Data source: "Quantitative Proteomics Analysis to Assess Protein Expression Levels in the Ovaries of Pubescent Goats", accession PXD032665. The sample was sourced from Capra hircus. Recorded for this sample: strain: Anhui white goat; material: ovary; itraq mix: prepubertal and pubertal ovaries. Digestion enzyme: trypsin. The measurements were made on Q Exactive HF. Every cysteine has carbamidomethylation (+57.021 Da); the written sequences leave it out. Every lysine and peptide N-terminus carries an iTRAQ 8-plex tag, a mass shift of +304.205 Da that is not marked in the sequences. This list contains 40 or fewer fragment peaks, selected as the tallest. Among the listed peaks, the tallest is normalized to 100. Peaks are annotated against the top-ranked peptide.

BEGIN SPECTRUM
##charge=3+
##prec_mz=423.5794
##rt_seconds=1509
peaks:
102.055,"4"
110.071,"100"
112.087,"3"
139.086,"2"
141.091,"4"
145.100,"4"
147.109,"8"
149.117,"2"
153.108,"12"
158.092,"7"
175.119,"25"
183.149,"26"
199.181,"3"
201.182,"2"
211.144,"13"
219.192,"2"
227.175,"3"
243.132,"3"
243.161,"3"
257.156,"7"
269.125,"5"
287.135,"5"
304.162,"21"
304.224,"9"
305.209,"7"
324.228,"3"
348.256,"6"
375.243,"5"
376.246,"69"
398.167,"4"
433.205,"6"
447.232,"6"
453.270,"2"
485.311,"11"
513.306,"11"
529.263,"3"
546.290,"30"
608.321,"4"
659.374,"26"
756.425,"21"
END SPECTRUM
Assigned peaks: y1 (175.119); y2 (304.162); y3 (433.205); y4 (546.290); y5 (659.374); y6 (756.425); b1 (376.246); b2 (513.306); b2²⁺ (257.156); y1-NH3 (158.092); y2-NH3 (287.135); y4-NH3 (529.263); a1 (348.256); a2 (485.311); internal PL-CO (183.149); internal LL-CO (199.181); internal PL (211.144); internal LL (227.175); internal PLL (324.228); internal PLLE (453.270); imm(E) (102.055); imm(H) (110.071); imm(R-NH3) (112.087)
Best match: AHPLLEER [very strong]
Modifications: only the fixed ones
Molecular formula: C49[13C]7H93N16[15N]O16
Monoisotopic mass: 1267.7191 Da
Error: -2.2 ppm
Explained intensity: 83%
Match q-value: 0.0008
Order taken from the database: none